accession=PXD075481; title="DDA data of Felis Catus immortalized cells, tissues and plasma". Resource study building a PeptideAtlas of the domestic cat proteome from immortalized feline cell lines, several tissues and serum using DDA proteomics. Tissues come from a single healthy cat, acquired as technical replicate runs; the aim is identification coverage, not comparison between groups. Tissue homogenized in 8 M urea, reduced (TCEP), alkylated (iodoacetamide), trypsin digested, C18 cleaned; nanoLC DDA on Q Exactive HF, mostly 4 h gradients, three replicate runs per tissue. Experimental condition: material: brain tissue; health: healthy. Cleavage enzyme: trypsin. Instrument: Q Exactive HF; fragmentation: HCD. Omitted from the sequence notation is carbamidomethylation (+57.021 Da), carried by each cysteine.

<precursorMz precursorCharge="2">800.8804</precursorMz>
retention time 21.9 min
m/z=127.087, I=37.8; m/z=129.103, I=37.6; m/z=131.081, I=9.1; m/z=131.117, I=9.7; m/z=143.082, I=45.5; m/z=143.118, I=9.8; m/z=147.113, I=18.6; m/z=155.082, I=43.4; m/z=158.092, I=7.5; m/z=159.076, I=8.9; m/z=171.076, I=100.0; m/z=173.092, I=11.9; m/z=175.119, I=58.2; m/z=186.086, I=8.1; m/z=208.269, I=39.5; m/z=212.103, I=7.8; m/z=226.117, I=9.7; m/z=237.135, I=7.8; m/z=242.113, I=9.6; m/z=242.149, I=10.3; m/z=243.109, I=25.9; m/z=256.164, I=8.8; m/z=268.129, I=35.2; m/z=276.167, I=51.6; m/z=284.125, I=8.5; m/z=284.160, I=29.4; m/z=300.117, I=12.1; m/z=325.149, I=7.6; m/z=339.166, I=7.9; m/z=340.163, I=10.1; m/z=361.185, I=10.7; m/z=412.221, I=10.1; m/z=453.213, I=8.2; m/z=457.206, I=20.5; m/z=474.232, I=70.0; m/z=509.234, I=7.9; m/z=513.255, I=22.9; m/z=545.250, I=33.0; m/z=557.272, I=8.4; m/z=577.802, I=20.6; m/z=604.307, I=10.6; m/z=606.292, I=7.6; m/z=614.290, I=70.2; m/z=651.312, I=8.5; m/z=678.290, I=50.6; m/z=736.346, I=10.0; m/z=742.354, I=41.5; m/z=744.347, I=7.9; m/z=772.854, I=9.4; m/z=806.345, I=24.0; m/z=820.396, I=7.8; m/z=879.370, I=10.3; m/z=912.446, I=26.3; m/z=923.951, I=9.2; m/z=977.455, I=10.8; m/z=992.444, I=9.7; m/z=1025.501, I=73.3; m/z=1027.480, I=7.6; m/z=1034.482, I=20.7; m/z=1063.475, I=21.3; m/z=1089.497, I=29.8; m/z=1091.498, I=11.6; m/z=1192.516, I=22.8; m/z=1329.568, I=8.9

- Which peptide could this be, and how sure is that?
  1) TAVHEALCDNVDTR (99%)

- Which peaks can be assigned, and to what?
  y1 = 175.12; y2 = 276.17; y5 = 604.31; y7 = 879.37; y8 = 992.44; y9 = 1063.48; y10 = 1192.52; y11 = 1329.57; b2 = 173.09; y1-NH3 = 158.09; b2-H2O = 155.08

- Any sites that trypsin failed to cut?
  Zero missed sites.